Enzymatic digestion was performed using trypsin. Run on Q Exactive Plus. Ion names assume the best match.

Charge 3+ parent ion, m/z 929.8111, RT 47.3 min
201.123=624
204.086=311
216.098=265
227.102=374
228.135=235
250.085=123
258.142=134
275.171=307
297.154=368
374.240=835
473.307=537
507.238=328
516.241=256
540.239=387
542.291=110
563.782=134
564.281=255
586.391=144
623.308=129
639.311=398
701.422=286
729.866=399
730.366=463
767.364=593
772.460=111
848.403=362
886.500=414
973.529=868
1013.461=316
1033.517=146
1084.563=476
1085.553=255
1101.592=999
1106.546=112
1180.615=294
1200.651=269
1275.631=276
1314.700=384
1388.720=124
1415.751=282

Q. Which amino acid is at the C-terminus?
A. Lysine, symbol K.

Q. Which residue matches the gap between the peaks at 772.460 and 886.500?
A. Observed difference: 114.040. Matching residue: asparagine (N). Residue mass: 114.043.

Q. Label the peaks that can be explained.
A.
mz,ion
275.17,y2+
374.24,y3+
473.31,y4+
586.39,y5+
701.42,y6+
772.46,y7+
886.50,y8+
973.53,y9+
1101.59,y10+
1200.65,y11+
1314.70,y12+
1415.75,y13+
639.31,b6+
258.14,y2-NH3+
1084.56,y10-NH3+
542.29,y10-H2O++
201.12,a2+
216.10,int(TN)
228.14,int(VQ)
297.15,int(PAQ)
540.24,int(PAQNE)

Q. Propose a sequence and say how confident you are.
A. DIPAQNEVQYTLTNVQSNADIVVQK (confidence 99%)

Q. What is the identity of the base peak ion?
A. Assignment for m/z 1101.592: y10+, i.e. the last 10 residues (QSNADIVVQK), charge 1+.

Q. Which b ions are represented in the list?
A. b6.

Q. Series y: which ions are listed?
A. y2, y3, y4, y5, y6, y7, y8, y9, y10, y11, y12 and y13.

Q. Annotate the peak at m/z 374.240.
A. The peak at m/z 374.240 is the ion y3+, which here means the last 3 residues (VQK), charge 1+.